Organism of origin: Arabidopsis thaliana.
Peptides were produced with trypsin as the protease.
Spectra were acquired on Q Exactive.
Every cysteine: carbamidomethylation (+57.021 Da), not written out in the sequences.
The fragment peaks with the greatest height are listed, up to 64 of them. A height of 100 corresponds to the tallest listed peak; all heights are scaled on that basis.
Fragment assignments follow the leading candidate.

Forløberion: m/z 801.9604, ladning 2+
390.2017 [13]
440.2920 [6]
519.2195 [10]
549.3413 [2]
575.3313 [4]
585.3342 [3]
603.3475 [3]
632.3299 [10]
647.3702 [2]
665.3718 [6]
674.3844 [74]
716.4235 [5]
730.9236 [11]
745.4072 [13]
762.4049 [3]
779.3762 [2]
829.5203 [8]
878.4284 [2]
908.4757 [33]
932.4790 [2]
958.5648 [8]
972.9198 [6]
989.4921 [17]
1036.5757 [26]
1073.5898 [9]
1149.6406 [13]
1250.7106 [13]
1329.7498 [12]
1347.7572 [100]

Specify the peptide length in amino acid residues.
15 amino acid residues.

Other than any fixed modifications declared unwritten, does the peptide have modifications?
Yes: deamidation on N12.

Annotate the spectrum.
y12 (1347.7572) | y12++ (674.3844) | y8 (908.4757) | y9 (1036.5757) | y7 (745.4072) | y10 (1149.6406) | y4 (390.2017) | y11 (1250.7106) | y12-H2O (1329.7498) | y13++ (730.9236) | y6 (632.3299) | y12-H2O++ (665.3718) | int PTIK (440.2920) | y10++ (575.3313) | b6-H2O (549.3413)

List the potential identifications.
AAIPTIKYLIEN(deam)GAK (prob. 90%)